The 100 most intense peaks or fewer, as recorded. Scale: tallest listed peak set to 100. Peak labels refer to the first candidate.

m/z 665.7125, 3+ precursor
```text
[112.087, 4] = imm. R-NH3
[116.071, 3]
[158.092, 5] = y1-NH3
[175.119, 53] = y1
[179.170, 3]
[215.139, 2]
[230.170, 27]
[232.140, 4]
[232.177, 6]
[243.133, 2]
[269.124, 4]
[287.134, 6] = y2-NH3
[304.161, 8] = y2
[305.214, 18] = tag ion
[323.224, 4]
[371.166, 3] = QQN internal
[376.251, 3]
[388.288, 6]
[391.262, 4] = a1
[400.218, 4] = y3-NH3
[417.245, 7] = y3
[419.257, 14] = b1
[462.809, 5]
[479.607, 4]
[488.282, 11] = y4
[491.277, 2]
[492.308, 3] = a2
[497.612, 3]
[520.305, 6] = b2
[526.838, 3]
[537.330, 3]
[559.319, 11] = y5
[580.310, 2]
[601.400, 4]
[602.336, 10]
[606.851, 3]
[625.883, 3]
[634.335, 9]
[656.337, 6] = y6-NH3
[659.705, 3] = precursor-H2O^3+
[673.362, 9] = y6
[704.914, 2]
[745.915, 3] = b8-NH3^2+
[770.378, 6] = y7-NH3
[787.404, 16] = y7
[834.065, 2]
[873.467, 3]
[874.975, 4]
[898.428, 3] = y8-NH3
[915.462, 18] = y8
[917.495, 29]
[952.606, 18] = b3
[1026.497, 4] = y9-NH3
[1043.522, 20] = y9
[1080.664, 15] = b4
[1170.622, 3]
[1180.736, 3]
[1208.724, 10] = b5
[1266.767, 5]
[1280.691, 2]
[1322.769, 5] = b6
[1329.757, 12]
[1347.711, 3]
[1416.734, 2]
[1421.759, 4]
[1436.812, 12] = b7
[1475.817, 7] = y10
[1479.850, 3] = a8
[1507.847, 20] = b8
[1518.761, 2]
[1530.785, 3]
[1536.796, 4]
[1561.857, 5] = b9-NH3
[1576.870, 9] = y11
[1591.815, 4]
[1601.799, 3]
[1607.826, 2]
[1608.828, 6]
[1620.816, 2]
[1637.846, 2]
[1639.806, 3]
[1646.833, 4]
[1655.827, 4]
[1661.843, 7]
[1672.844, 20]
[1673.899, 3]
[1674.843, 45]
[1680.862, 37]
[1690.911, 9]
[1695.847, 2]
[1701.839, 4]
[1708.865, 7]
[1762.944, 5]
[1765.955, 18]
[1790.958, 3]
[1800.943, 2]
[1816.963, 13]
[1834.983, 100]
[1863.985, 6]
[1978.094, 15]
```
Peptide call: (tmtpro)-NTK(tmtpro)QQNNAALER (high, 99%)
Modifications: a TMTpro tag on the N-terminus and a TMTpro tag on K3; Calculated monoisotopic mass: 1994.1154 Da; Error: +0.1 ppm; Bonds covered: 11 of 11; Residues whose order the peaks leave open: none

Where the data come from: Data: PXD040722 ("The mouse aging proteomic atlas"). The sample is from Mus musculus. Experimental condition: strain: C57BL/6J; genotype: wild type; mixed in run: ages 6, 15, 24 and 30 months. Peptides were generated by digestion with trypsin. The experiment used Orbitrap Fusion Lumos as its mass spectrometer.